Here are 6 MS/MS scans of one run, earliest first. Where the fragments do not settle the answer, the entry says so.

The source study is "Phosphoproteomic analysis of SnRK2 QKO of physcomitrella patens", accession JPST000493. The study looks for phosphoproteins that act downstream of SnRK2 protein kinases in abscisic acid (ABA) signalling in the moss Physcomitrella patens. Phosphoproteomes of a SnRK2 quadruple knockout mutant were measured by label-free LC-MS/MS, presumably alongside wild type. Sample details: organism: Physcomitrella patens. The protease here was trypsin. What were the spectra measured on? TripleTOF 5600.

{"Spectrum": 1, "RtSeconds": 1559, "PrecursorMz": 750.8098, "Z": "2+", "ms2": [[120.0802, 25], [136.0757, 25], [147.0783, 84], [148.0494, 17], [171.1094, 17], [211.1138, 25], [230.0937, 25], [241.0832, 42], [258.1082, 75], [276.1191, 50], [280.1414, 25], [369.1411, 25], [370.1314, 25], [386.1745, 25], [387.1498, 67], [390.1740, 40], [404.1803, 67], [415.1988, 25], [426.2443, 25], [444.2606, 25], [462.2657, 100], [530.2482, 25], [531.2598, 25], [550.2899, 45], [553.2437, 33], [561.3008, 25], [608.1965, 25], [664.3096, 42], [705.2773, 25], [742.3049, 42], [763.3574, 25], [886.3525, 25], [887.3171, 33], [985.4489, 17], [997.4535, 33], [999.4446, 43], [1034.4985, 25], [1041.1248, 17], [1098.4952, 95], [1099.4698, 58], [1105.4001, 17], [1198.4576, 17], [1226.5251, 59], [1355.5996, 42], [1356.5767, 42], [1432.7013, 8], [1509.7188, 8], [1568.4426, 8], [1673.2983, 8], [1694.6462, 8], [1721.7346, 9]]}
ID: no reliable match

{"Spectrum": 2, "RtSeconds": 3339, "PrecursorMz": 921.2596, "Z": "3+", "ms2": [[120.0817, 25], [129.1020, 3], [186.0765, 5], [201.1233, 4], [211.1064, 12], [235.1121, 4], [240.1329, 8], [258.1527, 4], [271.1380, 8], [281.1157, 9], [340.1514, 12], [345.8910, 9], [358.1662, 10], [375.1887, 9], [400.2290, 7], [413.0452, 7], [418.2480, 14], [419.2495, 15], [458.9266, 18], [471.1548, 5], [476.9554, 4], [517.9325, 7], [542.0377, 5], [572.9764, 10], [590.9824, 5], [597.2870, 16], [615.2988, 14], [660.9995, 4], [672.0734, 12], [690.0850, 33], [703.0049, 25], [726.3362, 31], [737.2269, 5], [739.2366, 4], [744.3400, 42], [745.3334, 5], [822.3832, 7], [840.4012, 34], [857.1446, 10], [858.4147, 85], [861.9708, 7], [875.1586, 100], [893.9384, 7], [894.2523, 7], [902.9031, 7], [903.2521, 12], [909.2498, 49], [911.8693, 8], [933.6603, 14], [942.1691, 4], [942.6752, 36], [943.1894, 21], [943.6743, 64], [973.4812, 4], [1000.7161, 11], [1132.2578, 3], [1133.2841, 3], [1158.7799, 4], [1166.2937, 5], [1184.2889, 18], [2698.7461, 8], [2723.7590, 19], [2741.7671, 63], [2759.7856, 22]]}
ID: no reliable match

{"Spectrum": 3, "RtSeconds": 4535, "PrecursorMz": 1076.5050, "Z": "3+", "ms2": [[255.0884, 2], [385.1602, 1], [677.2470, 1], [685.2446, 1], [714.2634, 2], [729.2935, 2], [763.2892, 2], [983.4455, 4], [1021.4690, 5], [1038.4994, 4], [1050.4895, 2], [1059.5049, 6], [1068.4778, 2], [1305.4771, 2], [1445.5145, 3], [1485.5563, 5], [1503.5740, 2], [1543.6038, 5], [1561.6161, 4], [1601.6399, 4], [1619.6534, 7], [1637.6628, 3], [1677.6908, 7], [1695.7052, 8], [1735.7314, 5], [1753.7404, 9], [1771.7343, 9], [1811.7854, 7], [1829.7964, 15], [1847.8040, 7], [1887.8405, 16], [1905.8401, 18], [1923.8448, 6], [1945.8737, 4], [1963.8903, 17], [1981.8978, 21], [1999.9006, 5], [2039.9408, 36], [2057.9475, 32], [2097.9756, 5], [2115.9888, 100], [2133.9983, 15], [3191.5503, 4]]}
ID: not identified

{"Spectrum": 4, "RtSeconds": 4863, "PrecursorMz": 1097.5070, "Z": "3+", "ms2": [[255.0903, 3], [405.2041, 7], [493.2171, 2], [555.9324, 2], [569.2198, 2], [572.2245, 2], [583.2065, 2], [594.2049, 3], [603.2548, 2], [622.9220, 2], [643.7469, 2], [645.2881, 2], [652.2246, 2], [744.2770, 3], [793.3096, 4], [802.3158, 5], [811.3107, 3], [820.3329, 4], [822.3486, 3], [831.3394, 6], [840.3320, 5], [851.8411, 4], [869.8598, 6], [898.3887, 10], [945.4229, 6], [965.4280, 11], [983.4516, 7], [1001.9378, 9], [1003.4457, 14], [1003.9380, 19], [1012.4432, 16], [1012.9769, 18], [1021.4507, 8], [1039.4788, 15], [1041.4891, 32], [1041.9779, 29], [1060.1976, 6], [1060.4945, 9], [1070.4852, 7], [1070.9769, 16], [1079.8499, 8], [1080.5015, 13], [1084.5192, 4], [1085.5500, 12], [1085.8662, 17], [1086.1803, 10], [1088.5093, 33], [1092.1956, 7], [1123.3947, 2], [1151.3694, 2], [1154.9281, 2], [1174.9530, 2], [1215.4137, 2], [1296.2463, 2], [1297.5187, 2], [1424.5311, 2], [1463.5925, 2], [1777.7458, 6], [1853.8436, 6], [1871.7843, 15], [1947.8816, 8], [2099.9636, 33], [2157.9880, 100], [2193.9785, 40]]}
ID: no confident match

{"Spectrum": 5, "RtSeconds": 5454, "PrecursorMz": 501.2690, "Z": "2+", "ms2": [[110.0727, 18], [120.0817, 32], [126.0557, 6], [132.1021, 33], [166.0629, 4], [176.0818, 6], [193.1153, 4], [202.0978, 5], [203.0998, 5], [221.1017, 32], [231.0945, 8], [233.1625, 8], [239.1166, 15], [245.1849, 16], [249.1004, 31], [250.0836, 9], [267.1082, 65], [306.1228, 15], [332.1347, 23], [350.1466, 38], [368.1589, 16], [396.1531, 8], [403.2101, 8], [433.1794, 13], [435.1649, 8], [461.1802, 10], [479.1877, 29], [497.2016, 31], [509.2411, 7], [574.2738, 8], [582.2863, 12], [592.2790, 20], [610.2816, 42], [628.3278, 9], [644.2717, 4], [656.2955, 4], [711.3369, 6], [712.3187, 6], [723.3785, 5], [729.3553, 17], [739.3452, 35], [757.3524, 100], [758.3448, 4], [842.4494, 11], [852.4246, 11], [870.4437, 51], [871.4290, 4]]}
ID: no peptide assigned

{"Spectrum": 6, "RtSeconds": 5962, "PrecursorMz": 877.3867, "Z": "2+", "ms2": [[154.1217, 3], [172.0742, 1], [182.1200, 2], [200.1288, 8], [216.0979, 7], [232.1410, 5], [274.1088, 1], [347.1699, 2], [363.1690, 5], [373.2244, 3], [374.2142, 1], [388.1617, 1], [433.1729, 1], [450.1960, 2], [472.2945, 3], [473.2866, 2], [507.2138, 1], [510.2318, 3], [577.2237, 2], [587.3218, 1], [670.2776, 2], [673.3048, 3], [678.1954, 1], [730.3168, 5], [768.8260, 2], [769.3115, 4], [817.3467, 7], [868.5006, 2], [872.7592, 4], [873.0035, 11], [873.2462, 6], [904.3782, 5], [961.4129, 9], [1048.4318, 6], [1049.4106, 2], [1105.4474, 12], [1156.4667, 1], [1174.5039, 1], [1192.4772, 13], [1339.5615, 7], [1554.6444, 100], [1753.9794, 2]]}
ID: no peptide assigned